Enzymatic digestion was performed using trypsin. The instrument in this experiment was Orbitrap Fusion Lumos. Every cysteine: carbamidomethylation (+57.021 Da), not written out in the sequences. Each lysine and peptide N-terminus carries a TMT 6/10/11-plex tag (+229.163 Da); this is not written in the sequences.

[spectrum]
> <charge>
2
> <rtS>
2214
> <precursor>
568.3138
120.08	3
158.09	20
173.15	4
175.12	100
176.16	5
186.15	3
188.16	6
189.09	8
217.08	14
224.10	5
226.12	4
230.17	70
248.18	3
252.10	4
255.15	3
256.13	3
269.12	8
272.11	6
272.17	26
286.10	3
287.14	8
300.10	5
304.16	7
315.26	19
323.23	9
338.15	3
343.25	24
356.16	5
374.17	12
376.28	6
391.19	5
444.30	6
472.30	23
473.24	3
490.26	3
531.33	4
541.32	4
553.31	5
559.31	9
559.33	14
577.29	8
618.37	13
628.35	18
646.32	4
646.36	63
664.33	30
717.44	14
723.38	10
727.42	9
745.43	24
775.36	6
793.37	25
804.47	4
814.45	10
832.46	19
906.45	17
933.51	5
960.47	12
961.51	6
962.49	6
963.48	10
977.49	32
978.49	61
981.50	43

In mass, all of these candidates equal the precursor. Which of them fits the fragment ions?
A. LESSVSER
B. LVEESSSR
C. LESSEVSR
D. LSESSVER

Candidate A: LESSVSER. The b and y ion matches total 14 for A, 4 for B, 10 for C and 10 for D.

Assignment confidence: 99%
Ions assigned:
y1-17: 158.09
y1: 175.12
int(ES-28): 189.09
int(ES): 217.08
cleaved tag: 230.17
y2-17: 287.14
y2: 304.16
a1: 315.26
b1: 343.25
y3-17: 374.17
y3: 391.19
a2: 444.30
b2: 472.30
y4-17: 473.24
y4: 490.26
a3: 531.33
b3-18: 541.32
precursor-18^2+: 559.31
b3: 559.33
y5: 577.29
a4: 618.37
b4-18: 628.35
y6-18: 646.32
b4: 646.36
y6: 664.33
a5: 717.44
b5-18: 727.42
b5: 745.43
y7-18: 775.36
y7: 793.37
a6: 804.47
b6-18: 814.45
b6: 832.46
a7: 933.51
b7: 961.51